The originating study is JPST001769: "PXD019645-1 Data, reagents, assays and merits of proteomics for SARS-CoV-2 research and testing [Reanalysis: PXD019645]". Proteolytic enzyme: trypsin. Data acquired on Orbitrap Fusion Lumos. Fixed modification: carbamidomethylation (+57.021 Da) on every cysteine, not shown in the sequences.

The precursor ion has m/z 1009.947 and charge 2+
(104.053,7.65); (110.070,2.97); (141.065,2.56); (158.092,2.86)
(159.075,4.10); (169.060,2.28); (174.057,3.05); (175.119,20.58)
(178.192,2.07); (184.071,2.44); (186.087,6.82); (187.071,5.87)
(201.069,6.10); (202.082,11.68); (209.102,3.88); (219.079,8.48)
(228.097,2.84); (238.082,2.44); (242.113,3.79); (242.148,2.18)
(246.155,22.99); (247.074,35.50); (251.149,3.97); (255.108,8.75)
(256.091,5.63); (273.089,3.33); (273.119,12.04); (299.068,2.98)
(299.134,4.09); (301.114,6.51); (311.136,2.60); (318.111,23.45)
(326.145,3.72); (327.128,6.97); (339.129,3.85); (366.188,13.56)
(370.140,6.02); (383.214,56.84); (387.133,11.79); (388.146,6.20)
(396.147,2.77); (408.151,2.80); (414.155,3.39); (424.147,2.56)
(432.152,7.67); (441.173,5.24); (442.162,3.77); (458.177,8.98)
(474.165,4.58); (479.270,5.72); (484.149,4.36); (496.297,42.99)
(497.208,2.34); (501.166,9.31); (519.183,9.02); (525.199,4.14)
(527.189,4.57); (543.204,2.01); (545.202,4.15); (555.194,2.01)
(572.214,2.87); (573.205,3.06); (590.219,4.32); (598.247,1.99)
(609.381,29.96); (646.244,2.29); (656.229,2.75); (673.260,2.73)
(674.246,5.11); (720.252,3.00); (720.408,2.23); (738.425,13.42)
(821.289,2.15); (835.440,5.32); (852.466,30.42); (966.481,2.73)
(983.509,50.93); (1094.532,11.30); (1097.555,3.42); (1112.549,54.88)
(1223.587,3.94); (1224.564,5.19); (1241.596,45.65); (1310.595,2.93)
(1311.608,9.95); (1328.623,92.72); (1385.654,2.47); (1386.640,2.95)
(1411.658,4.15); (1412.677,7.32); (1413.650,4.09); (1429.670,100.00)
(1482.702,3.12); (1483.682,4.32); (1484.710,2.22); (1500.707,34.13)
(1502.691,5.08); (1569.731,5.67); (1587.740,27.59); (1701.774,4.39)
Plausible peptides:
#1 MDANSATSEEMNEIIHAR (0.99)
Modified residues: none
Molecular formula: C80H131N25O32S2
Intensity explained: 83%
Bonds covered: 16 of 17
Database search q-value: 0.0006
Order taken from the database: M1-D2
Peak labels:
104.053  imm. M
110.070  imm. H
141.065  internal SA-H2O
158.092  y1-NH3
159.075  internal SA
175.119  y1
184.071  internal NS-H2O
186.087  internal AN
187.071  internal DA
202.082  internal NS
209.102  internal HA
219.079  a2
246.155  y2
247.074  b2
251.149  internal IH
255.108  internal ANS-H2O
273.119  internal ANS
301.114  internal DAN
318.111  b3
366.188  y3-NH3
383.214  y3
388.146  internal DANS
432.152  b4
479.270  y4-NH3
496.297  y4
519.183  b5
572.214  b6-H2O
590.219  b6
609.381  y5
673.260  b7-H2O
674.246  b7-NH3
720.408  y6-H2O
738.425  y6
835.440  y7-NH3
852.466  y7
966.481  y8-NH3
983.509  y8
1094.532  y9-H2O
1112.549  y9
1223.587  y10-H2O
1224.564  y10-NH3
1241.596  y10
1311.608  y11-NH3
1328.623  y11
1411.658  y12-H2O
1429.670  y12
1482.702  y13-H2O
1483.682  y13-NH3
1500.707  y13
1569.731  y14-H2O
1587.740  y14
1701.774  y15